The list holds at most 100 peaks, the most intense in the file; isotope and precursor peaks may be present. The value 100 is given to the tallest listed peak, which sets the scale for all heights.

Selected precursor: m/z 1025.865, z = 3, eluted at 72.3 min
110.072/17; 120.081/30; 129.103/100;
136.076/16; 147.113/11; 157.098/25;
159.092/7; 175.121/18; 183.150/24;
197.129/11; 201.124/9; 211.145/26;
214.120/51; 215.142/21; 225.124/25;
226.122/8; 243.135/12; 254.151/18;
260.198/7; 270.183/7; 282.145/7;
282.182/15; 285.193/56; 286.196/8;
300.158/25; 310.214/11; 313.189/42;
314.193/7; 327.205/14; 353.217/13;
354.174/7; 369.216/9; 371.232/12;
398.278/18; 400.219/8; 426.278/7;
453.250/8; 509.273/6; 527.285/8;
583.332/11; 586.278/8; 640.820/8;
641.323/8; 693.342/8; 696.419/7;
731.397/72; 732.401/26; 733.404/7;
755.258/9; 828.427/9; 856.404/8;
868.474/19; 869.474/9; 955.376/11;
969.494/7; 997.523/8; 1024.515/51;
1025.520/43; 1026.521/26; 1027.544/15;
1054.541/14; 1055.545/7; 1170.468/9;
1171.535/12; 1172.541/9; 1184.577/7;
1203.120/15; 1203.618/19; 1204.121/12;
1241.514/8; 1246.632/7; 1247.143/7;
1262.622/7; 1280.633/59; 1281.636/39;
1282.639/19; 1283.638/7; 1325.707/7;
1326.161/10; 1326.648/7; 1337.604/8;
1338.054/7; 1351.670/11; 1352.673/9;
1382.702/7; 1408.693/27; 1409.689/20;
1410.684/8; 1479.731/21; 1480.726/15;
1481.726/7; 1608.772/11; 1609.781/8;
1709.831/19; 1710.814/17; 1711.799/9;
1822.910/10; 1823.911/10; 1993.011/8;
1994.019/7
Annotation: imm H = 110.072; a2 = 129.103; y1 = 147.113; b2 = 157.098; imm W = 159.092; int(PL-CO) = 183.150; int(LT-H2O) = 197.129; int(IS) = 201.124; int(PL) = 211.145; b3 = 214.120; int(LT) = 215.142; int(EL-H2O) = 225.124; int(GAP) = 226.122; int(EL) = 243.135; y2 = 260.198; int(GVI) = 270.183; int(PLA) = 282.182; a4 = 285.193; a4 isotope = 286.196; b4 = 313.189; b4 isotope = 314.193; int(ASPL) = 369.216; y3-H2O = 371.232; int(PLAMGL) = 583.332; y11++ = 640.820; y11++ isotope = 641.323; y7 = 731.397; y7 isotope = 732.401; y7 2nd isotope = 733.404; y9 = 1054.541; y9 isotope = 1055.545; y23++ = 1203.120; y23++ isotope = 1203.618; y23++ 2nd isotope = 1204.121; y24++ = 1246.632; y24++ isotope = 1247.143; y11-H2O = 1262.622; y11 = 1280.633; y11 isotope = 1281.636; y11 2nd isotope = 1282.639; y11 3rd isotope = 1283.638; y12 = 1351.670; y12 isotope = 1352.673; y13 = 1408.693; y13 isotope = 1409.689; y13 2nd isotope = 1410.684; y14 = 1479.731; y14 isotope = 1480.726; y14 2nd isotope = 1481.726; y15 = 1608.772; y15 isotope = 1609.781; y16 = 1709.831; y17 = 1822.910; y17 isotope = 1823.911; y19 = 1993.011; y19 isotope = 1994.019
Best candidate: GVGVISASPLAMGLLTEAGAPEWHPASSELK (confidence 99%)
Intensity explained: 65%
Cleavages seen: 17 of 30
Neutral mass: 3074.573 Da

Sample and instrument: The digestion used trypsin. The technique used to fragment the peptides was HCD.